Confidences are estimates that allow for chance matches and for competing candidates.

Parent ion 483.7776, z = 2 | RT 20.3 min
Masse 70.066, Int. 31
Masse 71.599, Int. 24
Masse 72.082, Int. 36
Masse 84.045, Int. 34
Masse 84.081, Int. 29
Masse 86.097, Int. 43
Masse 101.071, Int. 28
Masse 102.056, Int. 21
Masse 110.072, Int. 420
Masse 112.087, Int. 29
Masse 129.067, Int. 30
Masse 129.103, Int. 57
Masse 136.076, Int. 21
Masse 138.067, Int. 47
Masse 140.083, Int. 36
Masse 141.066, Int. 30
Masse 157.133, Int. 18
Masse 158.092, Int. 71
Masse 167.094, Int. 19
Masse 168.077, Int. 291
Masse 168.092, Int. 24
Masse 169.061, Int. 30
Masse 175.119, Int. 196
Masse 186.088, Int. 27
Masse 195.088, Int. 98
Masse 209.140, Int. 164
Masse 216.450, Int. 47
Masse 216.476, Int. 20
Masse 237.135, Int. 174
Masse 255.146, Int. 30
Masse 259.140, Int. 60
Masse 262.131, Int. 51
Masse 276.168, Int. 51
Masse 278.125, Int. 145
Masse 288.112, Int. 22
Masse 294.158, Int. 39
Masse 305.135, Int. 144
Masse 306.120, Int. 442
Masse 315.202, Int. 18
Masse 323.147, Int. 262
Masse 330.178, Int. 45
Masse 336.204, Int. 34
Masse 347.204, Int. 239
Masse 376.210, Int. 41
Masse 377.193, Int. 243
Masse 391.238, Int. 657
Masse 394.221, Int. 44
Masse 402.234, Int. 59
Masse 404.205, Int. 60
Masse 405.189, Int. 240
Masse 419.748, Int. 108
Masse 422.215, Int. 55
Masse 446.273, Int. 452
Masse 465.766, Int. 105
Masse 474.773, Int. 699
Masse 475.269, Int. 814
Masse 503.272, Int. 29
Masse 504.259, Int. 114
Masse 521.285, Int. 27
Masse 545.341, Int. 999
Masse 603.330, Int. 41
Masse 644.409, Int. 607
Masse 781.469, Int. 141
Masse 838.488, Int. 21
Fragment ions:
m/z 72.082: V immonium
m/z 84.045: Q-NH3 immonium
m/z 101.071: a1
m/z 110.072: H immonium
m/z 112.087: R-NH3 immonium
m/z 158.092: a2
m/z 167.094: int. GH-CO
m/z 168.077: b2-H2O
m/z 169.061: b2-NH3
m/z 175.119: y1
m/z 186.088: b2
m/z 195.088: int. GH
m/z 209.140: int. HV-CO
m/z 237.135: int. HV
m/z 259.140: y2-NH3
m/z 276.168: y2
m/z 294.158: int. GHV
m/z 305.135: b3-H2O
m/z 306.120: b3-NH3
m/z 323.147: b3
m/z 330.178: y3-NH3
m/z 336.204: int. HVV
m/z 347.204: y3
m/z 391.238: y7++
m/z 394.221: a4
m/z 404.205: b4-H2O
m/z 405.189: b4-NH3
m/z 419.748: y8++
m/z 422.215: b4
m/z 446.273: y4
m/z 474.773: parent-H2O++
m/z 475.269: parent-NH3++
m/z 503.272: b5-H2O
m/z 504.259: b5-NH3
m/z 521.285: b5
m/z 545.341: y5
m/z 603.330: b6-NH3
m/z 644.409: y6
m/z 781.469: y7
m/z 838.488: y8
Top hit: QGHVVVATR [almost certain, 99%]
PTMs: none
Molecular formula: C41H71N15O12
Calculated mass: 965.5407 Da
Mass error: -0.0 ppm
Intensity explained: 87%
Backbone bonds with an ion: 8 of 8
Protein: CbbX protein (cbbX, D8LPQ0)
Organism: Ectocarpus siliculosus
Precursor neutral mass: 965.541 Da
Order not fixed by the main ion series: none

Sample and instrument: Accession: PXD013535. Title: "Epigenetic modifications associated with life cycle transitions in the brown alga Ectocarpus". This sample is of Ectocarpus siliculosus origin. Experimental condition: strain: Ec32; material: histones from isolated nuclei; extract: acid-extracted histones, SDS-PAGE gel band, protease digest. Proteins were digested with trypsin. MS instrument: Q Exactive HF-X | fragmentation: HCD.